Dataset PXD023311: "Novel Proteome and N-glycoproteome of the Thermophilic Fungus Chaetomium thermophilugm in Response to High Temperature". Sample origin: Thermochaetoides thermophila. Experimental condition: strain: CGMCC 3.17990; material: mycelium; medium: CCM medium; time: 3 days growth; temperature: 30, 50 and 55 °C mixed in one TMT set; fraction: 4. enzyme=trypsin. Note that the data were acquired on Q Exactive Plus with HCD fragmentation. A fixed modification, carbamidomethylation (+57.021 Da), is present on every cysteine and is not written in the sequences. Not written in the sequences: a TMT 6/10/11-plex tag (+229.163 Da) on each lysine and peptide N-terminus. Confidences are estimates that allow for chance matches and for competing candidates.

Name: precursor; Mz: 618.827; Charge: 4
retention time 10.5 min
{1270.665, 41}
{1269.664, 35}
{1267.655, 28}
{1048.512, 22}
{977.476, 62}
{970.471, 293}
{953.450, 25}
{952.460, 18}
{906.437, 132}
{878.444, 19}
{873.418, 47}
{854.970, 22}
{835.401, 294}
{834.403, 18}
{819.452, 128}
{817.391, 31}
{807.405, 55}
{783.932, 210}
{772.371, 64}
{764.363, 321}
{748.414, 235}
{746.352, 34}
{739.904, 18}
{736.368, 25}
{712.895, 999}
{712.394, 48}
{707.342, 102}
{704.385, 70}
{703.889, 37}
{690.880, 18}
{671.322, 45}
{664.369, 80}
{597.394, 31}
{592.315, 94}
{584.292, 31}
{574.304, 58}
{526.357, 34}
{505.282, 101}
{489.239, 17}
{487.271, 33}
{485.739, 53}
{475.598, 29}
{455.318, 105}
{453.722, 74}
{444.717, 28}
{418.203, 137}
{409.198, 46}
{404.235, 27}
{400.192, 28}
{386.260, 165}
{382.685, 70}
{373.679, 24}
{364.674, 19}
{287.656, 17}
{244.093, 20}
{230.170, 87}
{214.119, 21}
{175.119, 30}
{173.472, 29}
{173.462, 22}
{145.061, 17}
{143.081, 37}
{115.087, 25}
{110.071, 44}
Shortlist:
1) SSTSN[Deamidated]GAAAAPKPTTSGQHSR (very high)
Order not fixed by the main ion series: S1-S2, G17-S20
Identified fragments: {"immonium H": 110.071, "int. AA-28": 115.087, "int. AA": 143.081, "int. SG": 145.061, "y1": 175.119, "int. AAA": 214.119, "intact tag": 230.170, "int. N[Deamidated]GA": 244.093, "b2": 404.235, "int. PK": 455.318, "y11^3": 475.598, "y9^2": 485.739, "b3-18": 487.271, "b3": 505.282, "int. APK": 526.357, "b4-18": 574.304, "y5": 584.292, "b4": 592.315, "int. AAPK": 597.394, "y10^2": 664.369, "y6": 671.322, "y11-18^2": 703.889, "y11-17^2": 704.385, "b5": 707.342, "y11^2": 712.895, "a6": 736.368, "y12-17^2": 739.904, "b6-18": 746.352, "y12^2": 748.414, "b6": 764.363, "y7": 772.371, "y13^2": 783.932, "a7": 807.405, "b7-18": 817.391, "y14^2": 819.452, "b7": 835.401, "y15^2": 854.970, "y8": 873.418, "a8": 878.444, "b8": 906.437, "y9-18": 952.460, "y9-17": 953.450, "y9": 970.471, "b9": 977.476, "b10": 1048.512}